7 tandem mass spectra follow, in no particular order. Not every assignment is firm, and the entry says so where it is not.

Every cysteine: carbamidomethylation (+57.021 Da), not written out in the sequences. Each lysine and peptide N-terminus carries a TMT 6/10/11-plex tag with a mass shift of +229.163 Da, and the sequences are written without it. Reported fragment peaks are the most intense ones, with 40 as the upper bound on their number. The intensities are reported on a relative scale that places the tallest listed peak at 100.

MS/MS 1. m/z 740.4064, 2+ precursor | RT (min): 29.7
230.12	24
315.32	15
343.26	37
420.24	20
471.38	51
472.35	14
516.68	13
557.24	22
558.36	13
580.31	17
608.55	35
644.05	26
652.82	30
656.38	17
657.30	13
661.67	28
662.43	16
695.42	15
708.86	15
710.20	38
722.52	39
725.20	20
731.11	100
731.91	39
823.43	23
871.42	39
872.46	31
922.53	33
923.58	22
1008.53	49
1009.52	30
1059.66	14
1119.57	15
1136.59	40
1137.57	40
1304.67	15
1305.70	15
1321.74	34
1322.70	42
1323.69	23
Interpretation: LQHSQVHSSAR via the M+1 peak
Reliability: 0.99
Formula: C59[13C]4H104N21[15N]O19 | Measured neutral mass: 1478.798 Da (M+1 peak) | Order not shown by the fragments: S8-A10
Assigned peaks: {"a1": 315.32, "b1": 343.26, "y4": 420.24, "b2": 471.38, "b2 isotope": 472.35, "y5": 557.24, "a3": 580.31, "b3 or b9-H2O++": 608.55, "b10++": 652.82, "y6": 656.38, "b4": 695.42, "parent-H2O++": 731.11, "b5": 823.43, "y8": 871.42, "b6": 922.53, "b6 isotope": 923.58, "y9": 1008.53, "y9 isotope": 1009.52, "b7": 1059.66, "y10-NH3": 1119.57, "y10": 1136.59, "b10": 1304.67, "b10 isotope": 1305.70}

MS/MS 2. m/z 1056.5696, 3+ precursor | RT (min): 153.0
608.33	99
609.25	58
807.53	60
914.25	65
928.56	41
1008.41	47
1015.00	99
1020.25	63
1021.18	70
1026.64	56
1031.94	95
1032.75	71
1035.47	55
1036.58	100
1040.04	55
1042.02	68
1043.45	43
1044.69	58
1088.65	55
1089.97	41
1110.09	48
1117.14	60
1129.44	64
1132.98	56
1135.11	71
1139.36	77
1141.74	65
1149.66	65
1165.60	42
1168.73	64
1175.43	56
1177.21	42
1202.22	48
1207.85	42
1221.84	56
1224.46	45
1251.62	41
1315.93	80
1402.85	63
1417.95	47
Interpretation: VATLTSQLSANANLVAAFEQSLVNMTSR via the M+2 peak
Reliability: 0.50
Other contenders: other (confidence 0.50)
Measured neutral mass: 3166.687 Da (M+2 peak)
Assigned peaks: {"y5": 608.33, "b14++": 807.53, "y9": 1035.47, "b11": 1315.93}

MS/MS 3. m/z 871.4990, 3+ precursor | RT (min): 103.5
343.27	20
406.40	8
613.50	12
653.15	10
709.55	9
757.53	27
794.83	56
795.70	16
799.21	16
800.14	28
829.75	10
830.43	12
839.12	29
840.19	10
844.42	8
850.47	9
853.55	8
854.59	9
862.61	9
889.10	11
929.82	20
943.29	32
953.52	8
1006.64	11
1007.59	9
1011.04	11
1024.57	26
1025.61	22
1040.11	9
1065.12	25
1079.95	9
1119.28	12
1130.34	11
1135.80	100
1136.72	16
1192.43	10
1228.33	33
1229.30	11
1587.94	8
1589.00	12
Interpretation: LPGQEGAAAPGEAGAVCLKK via the M+1 peak
Reliability: 0.90
Formula: C106[13C]12H198N27[15N]3O33S | Measured neutral mass: 2611.475 Da (M+1 peak) | Order not shown by the fragments: P2-E5, P10-E12, A13-V16, C17-K20
Assigned peaks: {"b1": 343.27, "b6++": 406.40, "y8++": 653.15, "b14-H2O++": 709.55, "y11++": 794.83, "y12++": 830.43, "a7": 854.59, "y15++": 929.82, "b8": 953.52, "y4": 1006.64, "b9": 1024.57, "b9 isotope": 1025.61, "y11": 1587.94}

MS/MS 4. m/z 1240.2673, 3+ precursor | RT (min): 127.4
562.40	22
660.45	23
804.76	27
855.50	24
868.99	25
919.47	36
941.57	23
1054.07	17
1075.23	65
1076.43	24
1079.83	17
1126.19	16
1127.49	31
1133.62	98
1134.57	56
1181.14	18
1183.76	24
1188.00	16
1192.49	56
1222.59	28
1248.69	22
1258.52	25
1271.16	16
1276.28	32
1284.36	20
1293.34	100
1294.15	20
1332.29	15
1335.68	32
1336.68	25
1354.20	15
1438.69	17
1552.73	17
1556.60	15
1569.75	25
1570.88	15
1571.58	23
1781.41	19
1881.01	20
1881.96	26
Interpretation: EEGNPVASLGHSEAETPVDAYSN(deam)GQAALMGEK via the M+1 peak
Reliability: 0.85
Other contenders: other (confidence 0.15)
Formula: C152[13C]8H251N39[15N]2O58S | Measured neutral mass: 3717.780 Da (M+1 peak) | Order not shown by the fragments: E1-V6, A7-A14, P17-D19, A20-Y21, G24-M29, G30-K32
Assigned peaks: {"y3": 562.40, "b14++": 804.76, "b6": 855.50, "b15++": 868.99, "b16++": 919.47, "b19++": 1075.23, "y9": 1133.62, "y9 isotope": 1134.57, "b10 or b21-NH3++": 1183.76, "b21++": 1192.49, "y10": 1248.69, "b23-H2O++": 1284.36, "b23++": 1293.34, "y11": 1335.68, "y11 isotope": 1336.68, "y13-NH3": 1552.73, "y13": 1569.75, "y13 isotope": 1570.88, "y16": 1881.01, "y16 isotope": 1881.96}

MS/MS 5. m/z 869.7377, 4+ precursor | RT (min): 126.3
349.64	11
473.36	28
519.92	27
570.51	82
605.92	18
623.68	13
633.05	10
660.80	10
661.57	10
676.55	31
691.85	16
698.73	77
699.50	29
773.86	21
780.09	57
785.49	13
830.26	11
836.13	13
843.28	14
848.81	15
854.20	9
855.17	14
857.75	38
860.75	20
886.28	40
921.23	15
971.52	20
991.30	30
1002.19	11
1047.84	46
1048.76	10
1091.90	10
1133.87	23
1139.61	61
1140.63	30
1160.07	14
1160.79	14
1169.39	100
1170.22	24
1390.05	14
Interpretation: GLLAQGLRPESPPPAGPLLN(deam)GAPAGESPQPK
Reliability: 0.70
Other contenders: other (confidence 0.30)
Measured neutral mass: 3474.922 Da
Assigned peaks: {"y4++": 349.64, "y2": 473.36, "b8++": 519.92, "y9++": 570.51, "y10++": 605.92, "b10++": 633.05, "b11++": 676.55, "y12++": 691.85, "y4": 698.73, "b13++": 773.86, "y5": 785.49, "b15++": 857.75, "b16++": 886.28, "y7": 971.52, "b18++": 991.30, "b19++": 1047.84, "b21++": 1133.87, "y9": 1139.61, "y9 isotope": 1140.63, "b22-H2O++": 1160.07, "b22++": 1169.39, "b27++": 1390.05}

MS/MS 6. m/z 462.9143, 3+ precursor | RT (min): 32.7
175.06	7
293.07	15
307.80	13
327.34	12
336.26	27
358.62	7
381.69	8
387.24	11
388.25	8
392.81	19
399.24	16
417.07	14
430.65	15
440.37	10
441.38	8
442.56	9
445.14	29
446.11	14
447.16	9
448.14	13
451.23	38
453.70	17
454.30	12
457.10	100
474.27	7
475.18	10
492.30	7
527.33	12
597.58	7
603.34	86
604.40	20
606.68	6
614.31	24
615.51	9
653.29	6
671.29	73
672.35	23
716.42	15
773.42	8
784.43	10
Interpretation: TGSQIGSQSHR
Reliability: 0.99
Formula: C53[13C]4H96N19[15N]O20 | Measured neutral mass: 1385.721 Da | Specificity: one end was not made by the enzyme | Order not shown by the fragments: T1-G2, S9-H10
Assigned peaks: {"y1": 175.06, "y5++": 307.80, "y6-H2O++": 327.34, "y6++": 336.26, "b5++": 358.62, "b6++": 387.24, "b2": 388.25, "y7++": 392.81, "y3": 399.24, "b7++": 430.65, "b3": 475.18, "y4": 527.33, "b4": 603.34, "b4 isotope": 604.40, "b10++": 606.68, "y5": 614.31, "y5 isotope": 615.51, "y6-H2O": 653.29, "y6": 671.29, "y6 isotope": 672.35, "b5": 716.42, "b6": 773.42, "y7": 784.43}

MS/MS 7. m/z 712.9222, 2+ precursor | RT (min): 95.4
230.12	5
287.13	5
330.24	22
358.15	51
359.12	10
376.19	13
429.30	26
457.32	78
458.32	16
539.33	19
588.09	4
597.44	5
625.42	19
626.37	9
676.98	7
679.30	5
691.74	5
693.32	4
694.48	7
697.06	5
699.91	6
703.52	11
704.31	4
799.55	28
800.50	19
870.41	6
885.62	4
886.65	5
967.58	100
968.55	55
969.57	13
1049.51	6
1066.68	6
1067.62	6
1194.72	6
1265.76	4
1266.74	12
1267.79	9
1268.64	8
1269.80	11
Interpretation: GAVPAPYYK via the M+1 peak
Reliability: 0.99
Formula: C63[13C]8H108N12[15N]2O16 | Measured neutral mass: 1423.830 Da (M+1 peak) | Order not shown by the fragments: P6-Y7
Assigned peaks: {"b1": 287.13, "a2": 330.24, "b2": 358.15, "b2 isotope": 359.12, "y1": 376.19, "a3": 429.30, "b3": 457.32, "b3 isotope": 458.32, "y2": 539.33, "a5": 597.44, "b5": 625.42, "b5 isotope": 626.37, "a6": 694.48, "parent-H2O++": 703.52, "y4": 799.55, "y5": 870.41, "b7": 885.62, "y6": 967.58, "y6 isotope": 968.55, "y7-NH3": 1049.51, "y7": 1066.68}

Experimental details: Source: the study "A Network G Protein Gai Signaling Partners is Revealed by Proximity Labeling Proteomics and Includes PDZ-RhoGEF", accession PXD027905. Taxonomy: Homo sapiens. The digesting enzyme was trypsin. Run on Orbitrap Fusion, fragmented with CID. Fragment masses are of low resolution, good to about 0.5 m/z.